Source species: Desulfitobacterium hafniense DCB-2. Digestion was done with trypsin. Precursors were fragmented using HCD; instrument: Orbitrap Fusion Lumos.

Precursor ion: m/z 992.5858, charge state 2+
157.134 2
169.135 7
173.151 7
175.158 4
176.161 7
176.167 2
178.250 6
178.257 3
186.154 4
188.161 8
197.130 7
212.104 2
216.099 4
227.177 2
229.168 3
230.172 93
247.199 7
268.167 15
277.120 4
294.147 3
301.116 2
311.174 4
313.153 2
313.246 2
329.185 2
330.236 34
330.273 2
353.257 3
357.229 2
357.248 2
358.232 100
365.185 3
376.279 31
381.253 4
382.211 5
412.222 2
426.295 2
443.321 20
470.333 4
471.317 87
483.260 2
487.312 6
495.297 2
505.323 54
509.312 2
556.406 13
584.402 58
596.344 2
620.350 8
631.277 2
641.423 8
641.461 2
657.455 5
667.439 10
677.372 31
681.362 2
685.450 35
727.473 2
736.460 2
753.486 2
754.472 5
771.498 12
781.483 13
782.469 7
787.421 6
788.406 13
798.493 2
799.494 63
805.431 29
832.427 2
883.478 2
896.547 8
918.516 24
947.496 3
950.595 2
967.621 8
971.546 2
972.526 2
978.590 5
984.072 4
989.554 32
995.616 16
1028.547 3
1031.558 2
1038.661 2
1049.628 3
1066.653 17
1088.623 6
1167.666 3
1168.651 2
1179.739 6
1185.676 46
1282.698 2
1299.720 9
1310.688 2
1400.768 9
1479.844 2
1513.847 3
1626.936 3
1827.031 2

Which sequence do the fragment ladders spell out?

The neutral mass is 1983.157 Da for the 2+ precursor at m/z 992.5858.

We read the y series from the C-terminus, starting from water plus a proton (19.018):
y1 376.279: +357.261 = K(+229.16)
y2 505.323: +129.044 = E
y3 620.350: +115.027 = D
y4 677.372: +57.022 = G
y5 805.431: +128.059 = Q
y6 918.516: +113.085 = L/I
y7 989.554: +71.038 = A
y8 1088.623: +99.069 = V
y9 1185.676: +97.053 = P
y10 1299.720: +114.044 = N
y11 1400.768: +101.048 = T
y12 1513.847: +113.079 = L/I
y13 1626.936: +113.089 = L/I
MH+ - last y ion: 357.23 = Q with the terminal +229.16

For the b series, read from the N-terminus and start from a proton (1.007):
b1 358.232: +357.225 = Q with the terminal +229.16
b2 471.317: +113.085 = L/I
b3 584.402: +113.085 = L/I
b4 685.450: +101.048 = T
b5 799.494: +114.044 = N
b6 896.547: +97.053 = P
b7 995.616: +99.069 = V
b8 1066.653: +71.037 = A
b9 1179.739: +113.086 = L/I
b? 1479.844: +300.105 = possibly H + Y, or N + W
Last b ion to MH+ minus water: 486.31 = possibly E + K(+229.16)

Peptide: [+229.1629]-QLLTNPVAIQGDEK[+229.1629] | calculated mass: 1983.141 Da. The steps do not tell L from I, so the letters chosen there are not shown by the ladders.

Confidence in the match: 0.99
Fragment assignments:
ion	m/z
y1 +K[+229.1629]	376.279
y2 +E	505.323
y3 +D	620.350
y4 +G	677.372
y5 +Q	805.431
y6 +I	918.516
y7 +A	989.554
y8 +V	1088.623
y9 +P	1185.676
y10 +N	1299.720
y11 +T	1400.768
y12 +L	1513.847
y13 +L	1626.936
b1 +[+229.1629]-Q	358.232
b2 +L	471.317
b3 +L	584.402
b4 +T	685.450
b5 +N	799.494
b6 +P	896.547
b7 +V	995.616
b8 +A	1066.653
b9 +I	1179.739
b12 +QGD	1479.844
y2-H2O	487.312
y5-H2O	787.421
y5-NH3	788.406
y7-H2O	971.546
y7-NH3	972.526
y9-H2O	1167.666
y9-NH3	1168.651
y10-NH3	1282.698
b4-H2O	667.439
b5-H2O	781.483
b5-NH3	782.469
b7-NH3	978.590
b8-NH3	1049.628
a1	330.236
a2	443.321
a3	556.406
a4	657.455
a5	771.498
a7	967.621
a8	1038.661
prec-NH3 2+	984.072
int PV-CO	169.135
int PV	197.130
int NP	212.104
int TN	216.099
int LL	227.177
int PVA	268.167
int QGD	301.116
int NPV	311.174
int TNP	313.153
int LTN	329.185
int PVAI	381.253
int NPVA	382.211
int TNPV	412.222
int PVAIQ	509.312
tag ion	230.172